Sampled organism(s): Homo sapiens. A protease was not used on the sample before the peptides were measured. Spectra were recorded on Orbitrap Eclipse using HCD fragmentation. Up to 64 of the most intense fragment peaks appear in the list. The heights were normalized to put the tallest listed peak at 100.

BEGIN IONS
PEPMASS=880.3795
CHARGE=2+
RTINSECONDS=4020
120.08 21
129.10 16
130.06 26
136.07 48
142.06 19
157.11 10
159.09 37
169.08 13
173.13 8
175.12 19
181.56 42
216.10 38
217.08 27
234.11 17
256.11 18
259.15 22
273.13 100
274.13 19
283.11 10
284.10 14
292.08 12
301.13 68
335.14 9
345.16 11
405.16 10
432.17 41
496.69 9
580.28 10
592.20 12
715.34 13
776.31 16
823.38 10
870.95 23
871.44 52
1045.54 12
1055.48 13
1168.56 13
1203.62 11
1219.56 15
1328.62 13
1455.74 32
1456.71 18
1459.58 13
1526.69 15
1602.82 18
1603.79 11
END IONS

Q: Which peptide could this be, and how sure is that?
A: NWMC(+57.02)LAKWESGYNT
Certainty: high, 99%
Lower-ranked matches: none

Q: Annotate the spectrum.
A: {"234.11": "y2", "1055.48": "y9", "1168.56": "y10", "1328.62": "y11", "823.38": "y13^2+", "301.13": "b2", "432.17": "b3", "592.20": "b4", "776.31": "b6", "1219.56": "b9", "1526.69": "b12", "216.10": "y2-18", "217.08": "y2-17", "283.11": "b2-18", "284.10": "b2-17", "273.13": "a2", "292.08": "internal MC(+57.02)", "345.16": "internal C(+57.02)LA", "136.07": "imm. Y", "159.09": "imm. W"}